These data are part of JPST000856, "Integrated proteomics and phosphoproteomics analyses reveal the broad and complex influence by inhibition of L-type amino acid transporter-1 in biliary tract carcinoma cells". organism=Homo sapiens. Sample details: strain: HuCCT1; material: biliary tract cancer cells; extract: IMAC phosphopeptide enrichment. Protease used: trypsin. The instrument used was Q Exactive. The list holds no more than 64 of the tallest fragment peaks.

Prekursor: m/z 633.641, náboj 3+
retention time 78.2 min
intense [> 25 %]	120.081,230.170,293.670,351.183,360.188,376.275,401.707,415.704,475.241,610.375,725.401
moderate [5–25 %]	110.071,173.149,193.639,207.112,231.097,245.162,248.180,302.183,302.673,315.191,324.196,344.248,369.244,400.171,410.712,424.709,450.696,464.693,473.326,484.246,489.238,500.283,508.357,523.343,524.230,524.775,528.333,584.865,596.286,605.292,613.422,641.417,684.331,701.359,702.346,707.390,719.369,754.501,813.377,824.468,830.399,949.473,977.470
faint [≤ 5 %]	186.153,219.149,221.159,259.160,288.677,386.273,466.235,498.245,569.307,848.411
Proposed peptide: (+229.16)-RMS(+79.97)DEFVDSFK(+229.16)
Match probability: 0.99
PTMs: a TMT 6/10/11-plex tag on the N-terminus, phosphorylation on S3 and a TMT 6/10/11-plex tag on K11
Formula: C75[13C]8H130N17[15N]2O27PS
Calculated monoisotopic mass: 1897.9051 Da
Protein match: Bcl2-associated agonist of cell death (BAD, Q92934)
Location: 116-126
Order not shown by the fragments: S3-D4
Annotated peaks:
120.081: imm. F
193.639: b1++
230.170: cleaved tag
259.160: b2++
293.670: b3-H3PO4++
351.183: b4-H3PO4++
376.275: y1
386.273: b1
400.171: b4++
415.704: b5-H3PO4++
464.693: b5++
489.238: b6-H3PO4++
500.283: b2-NH3
523.343: y2
596.286: b8-H3PO4++
610.375: y3
701.359: b4-H3PO4
707.390: y4-H2O
725.401: y4
824.468: y5
830.399: b5-H3PO4
977.470: b6-H3PO4